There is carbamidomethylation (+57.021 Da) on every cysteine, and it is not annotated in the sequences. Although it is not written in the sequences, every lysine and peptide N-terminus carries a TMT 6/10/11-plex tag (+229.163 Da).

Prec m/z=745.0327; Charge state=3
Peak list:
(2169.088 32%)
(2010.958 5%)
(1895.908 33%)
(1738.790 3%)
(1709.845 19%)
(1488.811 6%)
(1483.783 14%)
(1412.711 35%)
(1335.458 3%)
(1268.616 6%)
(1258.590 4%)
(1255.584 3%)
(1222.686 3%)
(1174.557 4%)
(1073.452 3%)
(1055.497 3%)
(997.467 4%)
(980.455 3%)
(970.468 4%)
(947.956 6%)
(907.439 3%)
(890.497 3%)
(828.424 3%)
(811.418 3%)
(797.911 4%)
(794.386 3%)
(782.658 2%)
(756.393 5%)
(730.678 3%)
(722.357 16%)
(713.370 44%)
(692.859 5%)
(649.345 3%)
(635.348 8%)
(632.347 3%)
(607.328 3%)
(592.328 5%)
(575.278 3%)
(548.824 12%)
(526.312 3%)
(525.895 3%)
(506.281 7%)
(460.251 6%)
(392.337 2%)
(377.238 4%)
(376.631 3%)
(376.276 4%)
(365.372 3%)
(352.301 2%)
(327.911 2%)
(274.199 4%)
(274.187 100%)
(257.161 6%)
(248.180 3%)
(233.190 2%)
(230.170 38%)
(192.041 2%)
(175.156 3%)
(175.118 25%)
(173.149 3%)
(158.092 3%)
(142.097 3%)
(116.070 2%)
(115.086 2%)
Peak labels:
mz,ion
175.118,y1
274.187,y2
460.251,y4
575.278,y5
377.238,b1
506.281,b2
607.328,b3
722.357,b4
649.345,b6++
1412.711,b7
756.393,b8++
980.455,b12++
158.092,y1-NH3
257.161,y2-NH3
1709.845,b10-CH4SO
1895.908,b12-CH4SO
230.170,cleaved tag
Best candidate: FETDKW(+31.99)DVM(+15.99)DADVR
Estimated confidence: probable, 90%
Molecular formula: C91[13C]8H151N21[15N]2O33S
Calculated mass: 2232.0774 Da
Precursor error: -0.5 ppm
Bonds covered: 11 of 13
Precursor neutral mass: 2232.076 Da
Order not shown by the fragments: K5-W6, A11-D12

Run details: Protein digestion was performed with trypsin. Source instrument: Orbitrap Fusion Lumos.